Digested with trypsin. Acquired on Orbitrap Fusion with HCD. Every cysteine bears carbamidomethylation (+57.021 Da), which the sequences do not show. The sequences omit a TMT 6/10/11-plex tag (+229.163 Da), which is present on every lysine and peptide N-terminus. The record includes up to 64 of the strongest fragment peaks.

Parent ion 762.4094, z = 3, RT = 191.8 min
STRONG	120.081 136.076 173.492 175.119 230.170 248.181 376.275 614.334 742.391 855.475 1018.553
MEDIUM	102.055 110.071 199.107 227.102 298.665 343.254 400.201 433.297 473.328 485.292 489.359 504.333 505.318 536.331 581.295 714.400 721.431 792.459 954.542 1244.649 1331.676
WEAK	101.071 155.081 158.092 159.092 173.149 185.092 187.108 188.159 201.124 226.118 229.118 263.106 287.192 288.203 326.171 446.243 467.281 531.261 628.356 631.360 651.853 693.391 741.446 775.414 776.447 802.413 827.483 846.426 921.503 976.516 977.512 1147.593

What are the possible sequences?
GPTEQLVSPEPEVYEILR
Confidence: very high, 99%

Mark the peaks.
175.119 y_1 | 288.203 y_2 | 693.391 y_5 | 792.459 y_6 | 921.503 y_7 | 1018.553 y_8 | 1147.593 y_9 | 1244.649 y_10 | 1331.676 y_11 | 287.192 b_1 | 485.292 b_3 | 614.334 b_4 | 742.391 b_5 | 855.475 b_6 | 954.542 b_7 | 158.092 y_1-17 | 467.281 b_3-18 | 714.400 a_5 | 827.483 a_6 | 326.171 int(PEV) | 101.071 Imm-Q | 102.055 Imm-E | 136.076 Imm-Y | 230.170 whole tag